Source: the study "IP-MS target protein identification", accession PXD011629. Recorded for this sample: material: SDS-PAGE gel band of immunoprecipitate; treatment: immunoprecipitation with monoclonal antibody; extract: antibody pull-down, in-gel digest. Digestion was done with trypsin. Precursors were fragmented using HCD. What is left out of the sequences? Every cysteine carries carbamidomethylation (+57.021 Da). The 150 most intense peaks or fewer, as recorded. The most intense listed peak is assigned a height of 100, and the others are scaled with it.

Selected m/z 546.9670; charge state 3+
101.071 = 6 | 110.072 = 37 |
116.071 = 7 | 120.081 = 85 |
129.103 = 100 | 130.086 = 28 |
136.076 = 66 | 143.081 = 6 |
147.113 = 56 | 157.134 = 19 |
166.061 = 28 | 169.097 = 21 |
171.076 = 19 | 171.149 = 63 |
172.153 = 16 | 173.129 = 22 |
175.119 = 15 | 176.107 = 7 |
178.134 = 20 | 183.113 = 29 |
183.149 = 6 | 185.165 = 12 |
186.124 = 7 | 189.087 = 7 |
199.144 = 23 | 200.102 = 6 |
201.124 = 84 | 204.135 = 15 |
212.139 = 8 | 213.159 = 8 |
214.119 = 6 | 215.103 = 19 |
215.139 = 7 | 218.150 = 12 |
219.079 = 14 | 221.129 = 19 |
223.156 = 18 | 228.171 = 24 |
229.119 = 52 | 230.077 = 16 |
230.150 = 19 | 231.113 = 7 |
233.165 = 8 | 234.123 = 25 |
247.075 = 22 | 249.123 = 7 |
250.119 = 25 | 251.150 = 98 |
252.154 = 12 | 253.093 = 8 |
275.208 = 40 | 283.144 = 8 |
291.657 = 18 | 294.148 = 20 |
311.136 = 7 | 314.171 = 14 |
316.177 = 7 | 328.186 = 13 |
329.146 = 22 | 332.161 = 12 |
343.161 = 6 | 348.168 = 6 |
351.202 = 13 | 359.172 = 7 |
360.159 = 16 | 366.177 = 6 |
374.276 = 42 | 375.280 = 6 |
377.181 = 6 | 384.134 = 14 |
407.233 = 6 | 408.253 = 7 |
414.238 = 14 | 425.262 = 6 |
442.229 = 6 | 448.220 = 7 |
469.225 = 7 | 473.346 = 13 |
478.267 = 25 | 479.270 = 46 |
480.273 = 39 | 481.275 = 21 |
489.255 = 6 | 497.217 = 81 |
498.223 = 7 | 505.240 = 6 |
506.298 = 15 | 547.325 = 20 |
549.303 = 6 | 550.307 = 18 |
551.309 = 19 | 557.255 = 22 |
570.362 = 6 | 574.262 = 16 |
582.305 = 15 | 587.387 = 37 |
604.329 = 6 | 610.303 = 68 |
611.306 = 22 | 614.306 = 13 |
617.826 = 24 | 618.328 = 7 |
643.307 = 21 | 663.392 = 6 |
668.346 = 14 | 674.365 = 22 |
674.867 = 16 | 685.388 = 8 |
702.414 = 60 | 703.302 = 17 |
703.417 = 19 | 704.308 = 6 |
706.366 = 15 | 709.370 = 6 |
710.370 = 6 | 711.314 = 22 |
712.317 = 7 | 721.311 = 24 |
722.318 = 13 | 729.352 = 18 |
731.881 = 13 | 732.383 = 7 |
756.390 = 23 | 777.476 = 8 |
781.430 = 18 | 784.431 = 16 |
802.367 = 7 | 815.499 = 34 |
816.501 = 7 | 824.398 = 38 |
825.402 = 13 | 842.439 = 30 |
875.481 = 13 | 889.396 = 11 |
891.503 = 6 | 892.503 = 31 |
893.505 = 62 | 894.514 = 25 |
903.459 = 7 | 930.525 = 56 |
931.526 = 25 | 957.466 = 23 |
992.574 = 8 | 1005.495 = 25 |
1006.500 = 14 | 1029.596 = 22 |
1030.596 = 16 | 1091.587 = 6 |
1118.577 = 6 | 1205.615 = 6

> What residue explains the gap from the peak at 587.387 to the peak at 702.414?
Taking the difference yields 115.027, in agreement with aspartate (D), residue mass 115.027.

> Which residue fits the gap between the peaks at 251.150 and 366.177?
The step is 115.027; asparagine (N) with deamidation has residue mass 115.027 and matches it.

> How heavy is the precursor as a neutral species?
Result 1637.879 Da; calc: (m/z − 1.00728) × 3.

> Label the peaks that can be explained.
m/z 147.113: y1
m/z 275.208: y2
m/z 374.276: y3
m/z 473.346: y4
m/z 587.387: y5
m/z 702.414: y6
m/z 815.499: y7
m/z 408.253: y7++
m/z 930.525: y8
m/z 1029.596: y9
m/z 251.150: b2
m/z 366.177: b3
m/z 497.217: b4
m/z 610.303: b5
m/z 709.370: b6
m/z 824.398: b7
m/z 129.103: y1-H2O
m/z 130.086: y1-NH3
m/z 570.362: y5-NH3
m/z 685.388: y6-NH3
m/z 506.298: y9-H2O++
m/z 348.168: b3-H2O
m/z 223.156: a2
m/z 469.225: a4
m/z 582.305: a5
m/z 328.186: internal-IVD
m/z 329.146: internal-DNV
m/z 343.161: internal-LDN
m/z 360.159: internal-N[Deamidated]MI
m/z 384.134: internal-HN[Deamidated]M
m/z 442.229: internal-LDNV
m/z 110.072: imm H
m/z 252.154: b2 isotope
m/z 375.280: y3 isotope
m/z 498.223: b4 isotope
m/z 611.306: b5 isotope
m/z 703.417: y6 isotope
m/z 816.501: y7 isotope
m/z 825.402: b7 isotope
m/z 931.526: y8 isotope
m/z 1030.596: y9 isotope

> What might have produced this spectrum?
  LHN[Deamidated]MIVDLDNVVKK (0.95)

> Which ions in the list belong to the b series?
b2, b3, b4, b5, b6 and b7.

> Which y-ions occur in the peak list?
y1, y2, y3, y4, y5, y6, y7, y8 and y9.

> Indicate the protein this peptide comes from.
MICOS complex subunit MIC60 (IMMT, Q16891, Homo sapiens), residues 331 to 344.

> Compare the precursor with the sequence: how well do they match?
We calculate m/z 546.9676, so the error is -1.2 ppm.